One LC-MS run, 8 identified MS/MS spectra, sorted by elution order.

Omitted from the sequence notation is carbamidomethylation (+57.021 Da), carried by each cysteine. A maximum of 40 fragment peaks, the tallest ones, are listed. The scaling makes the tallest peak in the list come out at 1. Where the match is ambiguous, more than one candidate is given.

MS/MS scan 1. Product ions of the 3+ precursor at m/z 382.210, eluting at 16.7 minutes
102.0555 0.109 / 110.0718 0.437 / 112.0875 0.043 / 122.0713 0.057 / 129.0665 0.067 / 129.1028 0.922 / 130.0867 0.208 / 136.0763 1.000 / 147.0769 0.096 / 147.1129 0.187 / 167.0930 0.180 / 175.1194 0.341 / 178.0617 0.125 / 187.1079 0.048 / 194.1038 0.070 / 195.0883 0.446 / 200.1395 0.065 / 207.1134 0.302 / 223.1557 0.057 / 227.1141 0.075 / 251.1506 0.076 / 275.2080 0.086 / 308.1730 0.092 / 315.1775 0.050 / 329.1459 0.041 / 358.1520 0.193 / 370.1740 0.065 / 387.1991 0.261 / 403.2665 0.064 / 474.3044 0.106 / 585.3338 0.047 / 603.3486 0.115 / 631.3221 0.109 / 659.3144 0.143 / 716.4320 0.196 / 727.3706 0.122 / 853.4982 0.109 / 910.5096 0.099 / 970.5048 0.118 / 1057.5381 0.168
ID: AYGHLEAGAKK
How sure: almost certain
Ion assignments: 136.0763 -> Y immonium; 129.1028 -> y1-H2O; 195.0883 -> int(GH); 110.0718 -> H immonium; 207.1134 -> a2; 130.0867 -> y1-NH3; 716.4320 -> y7; 358.1520 -> int(YGH); 147.1129 -> y1; 167.0930 -> int(GH-CO); 603.3486 -> y6; 853.4982 -> y8; 102.0555 -> E immonium; 474.3044 -> y5; 910.5096 -> y9; 308.1730 -> int(GHL); 275.2080 -> y2; 251.1506 -> int(HL); 129.0665 -> int(AG); 200.1395 -> int(AK); 403.2665 -> y4; 223.1557 -> int(HL-CO); 585.3338 -> y6-H2O; 329.1459 -> int(EAGA)

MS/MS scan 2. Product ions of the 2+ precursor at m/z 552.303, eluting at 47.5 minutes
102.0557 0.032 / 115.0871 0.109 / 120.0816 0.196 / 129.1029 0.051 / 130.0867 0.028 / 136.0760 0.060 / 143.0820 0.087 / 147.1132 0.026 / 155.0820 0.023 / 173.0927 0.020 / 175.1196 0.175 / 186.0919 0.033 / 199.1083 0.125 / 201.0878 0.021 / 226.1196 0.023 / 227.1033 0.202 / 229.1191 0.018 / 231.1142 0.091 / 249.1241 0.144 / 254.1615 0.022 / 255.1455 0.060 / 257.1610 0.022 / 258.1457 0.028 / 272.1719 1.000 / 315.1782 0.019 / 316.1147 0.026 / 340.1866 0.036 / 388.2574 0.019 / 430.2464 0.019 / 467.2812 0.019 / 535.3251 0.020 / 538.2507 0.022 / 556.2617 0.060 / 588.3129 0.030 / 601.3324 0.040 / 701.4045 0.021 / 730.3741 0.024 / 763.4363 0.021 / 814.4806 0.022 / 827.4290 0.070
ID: AAM[+15.9949]IITGPWK
How sure: highly likely
Ion assignments: 115.0871 -> a2; 143.0820 -> b2; 129.1029 -> y1-H2O; 588.3129 -> y5; 130.0867 -> y1-NH3; 147.1132 -> y1; 226.1196 -> b3-CH4SO; 814.4806 -> y7; 701.4045 -> y6; 430.2464 -> y3

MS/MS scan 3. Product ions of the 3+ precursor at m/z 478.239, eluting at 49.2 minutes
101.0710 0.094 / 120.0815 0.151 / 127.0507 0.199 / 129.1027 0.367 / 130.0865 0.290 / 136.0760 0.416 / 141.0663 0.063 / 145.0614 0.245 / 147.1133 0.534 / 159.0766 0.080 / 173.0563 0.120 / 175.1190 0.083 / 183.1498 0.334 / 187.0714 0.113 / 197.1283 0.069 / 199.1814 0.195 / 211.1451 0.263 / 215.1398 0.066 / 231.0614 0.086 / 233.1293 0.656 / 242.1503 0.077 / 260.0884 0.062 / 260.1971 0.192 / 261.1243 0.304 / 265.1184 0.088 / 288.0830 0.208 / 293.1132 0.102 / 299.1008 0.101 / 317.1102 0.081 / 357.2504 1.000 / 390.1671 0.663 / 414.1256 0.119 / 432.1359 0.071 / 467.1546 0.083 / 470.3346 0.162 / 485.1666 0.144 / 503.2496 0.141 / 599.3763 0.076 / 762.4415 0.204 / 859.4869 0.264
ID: GSGDDAAPYEIPLK
How sure: almost certain
Ion assignments: 357.2504 -> y3; 390.1671 -> int(PYE); 233.1293 -> int(PY-CO); 147.1133 -> y1; 136.0760 -> Y immonium; 129.1027 -> y1-H2O; 183.1498 -> int(IP-CO); 261.1243 -> int(PY); 130.0865 -> y1-NH3; 859.4869 -> y7; 211.1451 -> int(IP); 145.0614 -> b2; 288.0830 -> int(GDD); 762.4415 -> y6; 127.0507 -> b2-H2O; 260.1971 -> y2; 470.3346 -> y4; 485.1666 -> b6-H2O; 503.2496 -> int(PYEI); 173.0563 -> int(GD); 414.1256 -> b5-H2O; 187.0714 -> int(DA); 293.1132 -> int(YE); 299.1008 -> b4-H2O; 265.1184 -> int(YE-CO); 231.0614 -> int(DD); 317.1102 -> b4; 159.0766 -> int(DA-CO); 599.3763 -> y5; 432.1359 -> b5; 260.0884 -> int(SGD)

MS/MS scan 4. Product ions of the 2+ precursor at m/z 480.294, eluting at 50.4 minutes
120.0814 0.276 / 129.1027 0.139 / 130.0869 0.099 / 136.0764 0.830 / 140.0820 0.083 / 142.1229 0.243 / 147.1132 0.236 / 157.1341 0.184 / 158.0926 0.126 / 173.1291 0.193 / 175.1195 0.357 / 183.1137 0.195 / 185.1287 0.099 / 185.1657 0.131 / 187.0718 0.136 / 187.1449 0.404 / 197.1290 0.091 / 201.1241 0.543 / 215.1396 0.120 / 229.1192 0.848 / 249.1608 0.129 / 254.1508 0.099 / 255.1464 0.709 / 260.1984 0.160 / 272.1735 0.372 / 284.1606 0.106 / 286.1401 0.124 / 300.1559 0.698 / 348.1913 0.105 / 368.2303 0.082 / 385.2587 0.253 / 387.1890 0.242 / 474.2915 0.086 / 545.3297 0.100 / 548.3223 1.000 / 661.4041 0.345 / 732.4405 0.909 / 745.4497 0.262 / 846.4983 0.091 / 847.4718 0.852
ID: ITSLADVIK
How sure: highly likely
Ion assignments: 187.1449 -> a2; 745.4497 -> y7; 147.1132 -> y1; 260.1984 -> y2; 129.1027 -> y1-H2O; 215.1396 -> b2; 284.1606 -> b3-H2O; 545.3297 -> y5; 130.0869 -> y1-NH3; 197.1290 -> b2-H2O; 846.4983 -> y8; 474.2915 -> y4

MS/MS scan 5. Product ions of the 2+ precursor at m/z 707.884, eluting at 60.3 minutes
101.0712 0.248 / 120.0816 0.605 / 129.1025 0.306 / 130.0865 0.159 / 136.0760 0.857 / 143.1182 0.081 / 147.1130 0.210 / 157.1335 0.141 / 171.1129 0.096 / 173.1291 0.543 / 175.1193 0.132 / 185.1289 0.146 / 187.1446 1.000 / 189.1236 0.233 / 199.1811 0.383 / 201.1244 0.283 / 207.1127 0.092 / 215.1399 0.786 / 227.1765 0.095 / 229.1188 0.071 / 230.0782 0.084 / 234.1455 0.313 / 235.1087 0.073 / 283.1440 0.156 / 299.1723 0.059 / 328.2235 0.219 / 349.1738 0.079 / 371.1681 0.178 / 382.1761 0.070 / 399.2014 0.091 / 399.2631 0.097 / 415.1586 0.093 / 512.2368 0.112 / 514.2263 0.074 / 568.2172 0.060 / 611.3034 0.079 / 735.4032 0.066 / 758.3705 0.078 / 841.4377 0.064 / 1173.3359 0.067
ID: TILAVDNNAQVSLG
How sure: highly likely
Ion assignments: 187.1446 -> a2; 215.1399 -> b2; 101.0712 -> Q immonium; 189.1236 -> y2; 328.2235 -> b3; 399.2631 -> b4; 171.1129 -> y2-H2O; 415.1586 -> int(DNNA); 841.4377 -> b8; 299.1723 -> int(AQV)

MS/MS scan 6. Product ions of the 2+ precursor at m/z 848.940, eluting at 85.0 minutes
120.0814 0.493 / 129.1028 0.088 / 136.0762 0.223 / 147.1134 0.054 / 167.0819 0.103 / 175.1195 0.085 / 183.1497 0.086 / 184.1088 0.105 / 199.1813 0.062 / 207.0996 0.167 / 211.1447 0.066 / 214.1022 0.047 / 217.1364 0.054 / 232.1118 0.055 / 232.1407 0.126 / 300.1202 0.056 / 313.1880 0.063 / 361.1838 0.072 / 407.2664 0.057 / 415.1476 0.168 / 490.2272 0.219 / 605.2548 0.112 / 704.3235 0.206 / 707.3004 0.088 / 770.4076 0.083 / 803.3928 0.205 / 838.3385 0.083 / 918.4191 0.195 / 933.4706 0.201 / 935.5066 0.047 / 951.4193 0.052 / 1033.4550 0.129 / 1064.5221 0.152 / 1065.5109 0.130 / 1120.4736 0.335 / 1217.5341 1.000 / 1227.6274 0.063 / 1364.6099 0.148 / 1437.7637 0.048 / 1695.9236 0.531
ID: QMPLYEDSNLVFLK
How sure: highly likely
Ion assignments: 120.0814 -> F immonium; 136.0762 -> Y immonium; 129.1028 -> y1-H2O; 1227.6274 -> y10; 407.2664 -> y3; 232.1118 -> a2; 147.1134 -> y1; 1437.7637 -> y12
Looks chimeric with: LINKDDAYMIFPSDDVVDEEGR (3+), giving 175.1195 -> y1; 232.1407 -> y2; 361.1838 -> y3; 490.2272 -> y4; 605.2548 -> y5; 704.3235 -> y6; 770.4076 -> b7; 803.3928 -> y7; 918.4191 -> y8; 933.4706 -> b8; 1120.4736 -> y10; 1217.5341 -> y11

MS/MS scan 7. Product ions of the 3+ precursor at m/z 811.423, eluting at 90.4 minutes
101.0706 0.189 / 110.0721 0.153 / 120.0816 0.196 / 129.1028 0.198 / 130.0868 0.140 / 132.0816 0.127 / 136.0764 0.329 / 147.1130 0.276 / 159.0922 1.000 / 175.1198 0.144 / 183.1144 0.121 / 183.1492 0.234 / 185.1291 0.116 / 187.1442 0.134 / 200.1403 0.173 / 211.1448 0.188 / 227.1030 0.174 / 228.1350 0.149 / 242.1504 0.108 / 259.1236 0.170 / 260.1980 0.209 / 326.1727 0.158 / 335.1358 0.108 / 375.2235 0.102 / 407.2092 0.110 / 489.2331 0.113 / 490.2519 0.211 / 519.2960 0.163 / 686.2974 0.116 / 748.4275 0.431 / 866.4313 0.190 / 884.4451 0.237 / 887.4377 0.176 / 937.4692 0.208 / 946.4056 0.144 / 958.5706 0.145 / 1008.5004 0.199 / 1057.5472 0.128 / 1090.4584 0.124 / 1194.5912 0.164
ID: QVVTAAADGALAGIWAGNYIDDIK
How sure: highly likely
Ion assignments: 159.0922 -> W immonium; 136.0764 -> Y immonium; 147.1130 -> y1; 884.4451 -> b10; 490.2519 -> y4; 260.1980 -> y2; 937.4692 -> y8; 1008.5004 -> y9; 129.1028 -> y1-H2O; 866.4313 -> b10-H2O; 101.0706 -> a1; 887.4377 -> y17-H2O^2; 200.1403 -> a2; 1194.5912 -> y10; 228.1350 -> b2; 130.0868 -> y1-NH3; 185.1291 -> int(AL); 242.1504 -> int(GAL); 335.1358 -> int(GNY); 375.2235 -> y3

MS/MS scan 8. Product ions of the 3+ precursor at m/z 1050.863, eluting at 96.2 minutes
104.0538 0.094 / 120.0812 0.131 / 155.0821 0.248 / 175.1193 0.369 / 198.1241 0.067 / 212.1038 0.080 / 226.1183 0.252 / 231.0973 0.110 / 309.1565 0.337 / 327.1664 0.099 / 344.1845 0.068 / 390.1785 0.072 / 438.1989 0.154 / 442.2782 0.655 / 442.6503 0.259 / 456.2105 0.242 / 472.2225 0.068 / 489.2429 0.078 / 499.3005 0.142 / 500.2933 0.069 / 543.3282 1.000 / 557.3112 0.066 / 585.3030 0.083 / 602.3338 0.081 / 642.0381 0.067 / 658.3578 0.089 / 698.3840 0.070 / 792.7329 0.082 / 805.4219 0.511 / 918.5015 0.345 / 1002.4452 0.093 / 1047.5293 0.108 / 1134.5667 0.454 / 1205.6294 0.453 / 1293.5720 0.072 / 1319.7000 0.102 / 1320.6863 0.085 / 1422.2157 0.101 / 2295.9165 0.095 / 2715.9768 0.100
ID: FAGNVILCGGGSLMPGATELASEIFDTPAVR
How sure: highly likely
Ion assignments: 543.3282 -> y5; 442.2782 -> y4; 805.4219 -> y7; 1134.5667 -> y10; 1205.6294 -> y11; 175.1193 -> y1; 918.5015 -> y8; 226.1183 -> int(PGA); 155.0821 -> int(PG); 456.2105 -> int(PGATE); 120.0812 -> F immonium; 231.0973 -> int(TE); 1047.5293 -> y9; 327.1664 -> int(PGAT); 104.0538 -> M immonium; 658.3578 -> y6; 585.3030 -> b6-NH3; 602.3338 -> b6; 489.2429 -> b5; 390.1785 -> b4; 698.3840 -> b7-NH3; 472.2225 -> b5-NH3; 344.1845 -> int(TEL)

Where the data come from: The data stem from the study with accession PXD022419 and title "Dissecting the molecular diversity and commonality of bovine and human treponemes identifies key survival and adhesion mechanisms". Conditions of this sample: organism: Treponema sp. T19; material: cell pellet. Protease used: trypsin. The instrument in this experiment was Q Exactive.